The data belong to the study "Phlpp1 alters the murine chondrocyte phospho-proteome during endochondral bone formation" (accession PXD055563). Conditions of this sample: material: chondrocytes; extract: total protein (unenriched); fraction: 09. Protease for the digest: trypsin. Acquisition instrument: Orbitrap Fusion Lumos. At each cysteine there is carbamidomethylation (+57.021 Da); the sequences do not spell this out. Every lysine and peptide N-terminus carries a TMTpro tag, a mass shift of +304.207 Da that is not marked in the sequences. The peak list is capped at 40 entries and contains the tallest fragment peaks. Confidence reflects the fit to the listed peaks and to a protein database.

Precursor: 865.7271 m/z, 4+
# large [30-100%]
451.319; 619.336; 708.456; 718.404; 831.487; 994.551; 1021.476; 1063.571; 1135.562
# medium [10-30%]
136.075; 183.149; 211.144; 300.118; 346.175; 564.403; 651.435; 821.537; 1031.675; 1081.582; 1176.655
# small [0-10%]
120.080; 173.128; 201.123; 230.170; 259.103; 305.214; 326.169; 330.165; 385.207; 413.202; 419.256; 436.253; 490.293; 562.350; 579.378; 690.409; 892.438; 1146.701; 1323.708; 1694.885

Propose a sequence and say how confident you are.
NAEVLYSIESGNIGNSFTIDPILGSIK
Reliability: 0.99

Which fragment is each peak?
{"451.319": "y1", "564.403": "y2", "651.435": "y3", "708.456": "y4", "821.537": "y5", "1031.675": "y7", "1146.701": "y8", "419.256": "b1", "490.293": "b2", "619.336": "b3", "718.404": "b4", "831.487": "b5", "994.551": "b6", "1081.582": "b7", "1323.708": "b9", "1694.885": "b13", "1063.571": "b7-H2O", "1176.655": "b8-H2O", "690.409": "a4", "173.128": "SI-CO internal", "183.149": "PI-CO internal", "201.123": "SI internal", "211.144": "PI internal", "259.103": "SGN internal", "326.169": "IDP internal", "330.165": "SIE internal", "120.080": "imm. F", "136.075": "imm. Y", "305.214": "tag ion"}

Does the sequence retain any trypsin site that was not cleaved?
Missed sites: 0.

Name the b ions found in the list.
b1, b2, b3, b4, b5, b6, b7, b9 and b13.

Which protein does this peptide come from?
FAT atypical cadherin 1 (Fat1, A0A1L1SQU7), residues 1619 to 1645.

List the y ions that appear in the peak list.
y1, y2, y3, y4, y5, y7 and y8.